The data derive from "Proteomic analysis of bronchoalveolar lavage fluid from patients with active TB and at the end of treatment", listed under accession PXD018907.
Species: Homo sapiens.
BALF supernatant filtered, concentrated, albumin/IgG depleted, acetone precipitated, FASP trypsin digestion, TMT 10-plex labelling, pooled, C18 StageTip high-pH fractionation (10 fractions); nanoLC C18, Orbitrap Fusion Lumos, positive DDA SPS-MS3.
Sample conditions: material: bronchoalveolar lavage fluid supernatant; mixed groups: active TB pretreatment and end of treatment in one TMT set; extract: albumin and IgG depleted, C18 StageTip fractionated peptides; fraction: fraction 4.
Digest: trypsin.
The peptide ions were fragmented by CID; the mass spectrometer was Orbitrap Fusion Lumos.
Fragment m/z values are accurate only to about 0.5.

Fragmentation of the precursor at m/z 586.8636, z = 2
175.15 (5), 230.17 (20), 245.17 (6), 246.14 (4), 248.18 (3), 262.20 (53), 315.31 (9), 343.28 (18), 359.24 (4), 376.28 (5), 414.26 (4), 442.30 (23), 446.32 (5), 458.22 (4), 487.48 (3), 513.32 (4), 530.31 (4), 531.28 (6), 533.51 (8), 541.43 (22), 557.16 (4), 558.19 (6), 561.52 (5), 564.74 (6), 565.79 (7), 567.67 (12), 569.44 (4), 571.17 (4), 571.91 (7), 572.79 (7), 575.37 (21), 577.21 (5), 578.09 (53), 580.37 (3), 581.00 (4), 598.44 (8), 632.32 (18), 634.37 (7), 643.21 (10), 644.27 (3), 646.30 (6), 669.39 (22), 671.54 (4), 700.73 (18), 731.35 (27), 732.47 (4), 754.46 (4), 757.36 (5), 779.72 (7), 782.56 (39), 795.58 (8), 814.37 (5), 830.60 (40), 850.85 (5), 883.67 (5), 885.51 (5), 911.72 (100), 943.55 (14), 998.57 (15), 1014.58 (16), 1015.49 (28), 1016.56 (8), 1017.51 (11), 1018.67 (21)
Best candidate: (tmt)-LVVGALESR
ID confidence: 99%
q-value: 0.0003
From protein: Leukotriene A-4 hydrolase (LTA4H, P09960)
Organism: Homo sapiens
Measured neutral mass: 1171.713 Da
Specificity: one end was not made by the enzyme
Residues whose order the peaks leave open: none
Peak identities: 175.15 y1, 245.17 y2-NH3, 262.20 y2, 315.31 a1, 343.28 b1, 414.26 a2, 442.30 b2, 513.32 a3, 541.43 b3, 575.37 y5, 578.09 prec-H2O²⁺, 580.37 b4-H2O, 598.44 b4, 632.32 y6, 669.39 b5, 731.35 y7, 732.47 y7 13C, 782.56 b6, 830.60 y8, 911.72 b7, 998.57 b8